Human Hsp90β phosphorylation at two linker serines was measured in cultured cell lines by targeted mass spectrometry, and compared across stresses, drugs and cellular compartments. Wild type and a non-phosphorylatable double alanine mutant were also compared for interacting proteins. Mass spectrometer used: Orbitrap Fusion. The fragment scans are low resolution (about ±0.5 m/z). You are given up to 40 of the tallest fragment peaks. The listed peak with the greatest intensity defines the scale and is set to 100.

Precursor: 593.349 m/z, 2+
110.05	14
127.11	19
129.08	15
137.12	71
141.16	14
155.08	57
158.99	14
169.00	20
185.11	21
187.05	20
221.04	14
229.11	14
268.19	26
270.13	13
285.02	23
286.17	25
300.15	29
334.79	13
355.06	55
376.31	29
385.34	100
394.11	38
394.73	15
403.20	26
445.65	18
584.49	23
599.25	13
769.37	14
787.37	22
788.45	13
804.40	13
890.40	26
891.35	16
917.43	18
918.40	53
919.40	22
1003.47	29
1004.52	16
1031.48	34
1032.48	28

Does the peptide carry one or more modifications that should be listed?
Yes. Modification entry: a heavy SILAC label on R1 and a heavy SILAC label on K10.

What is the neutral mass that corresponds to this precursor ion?
Result 1184.683 Da; calc: (m/z − 1.00728) × 2.

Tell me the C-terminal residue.
Residue: lysine (K).

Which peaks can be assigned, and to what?
155.08 → y1
268.19 → y2
403.20 → b3
599.25 → b5
300.15 → b5++
787.37 → b7
394.11 → b7++
918.40 → b8
1031.48 → b9
137.12 → y1-H2O
769.37 → b7-H2O
890.40 → a8
334.79 → y6-H2O++ or b6-H2O++
385.34 → b7-H2O++ or b3-H2O
584.49 → parent-H2O++
110.05 → imm. H
788.45 → b7 13C
919.40 → b8 13C
1032.48 → b9 13C

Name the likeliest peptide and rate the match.
R[Label:13C(6)15N(4)]VHPVSTMIK[Label:13C(6)15N(2)] - 98%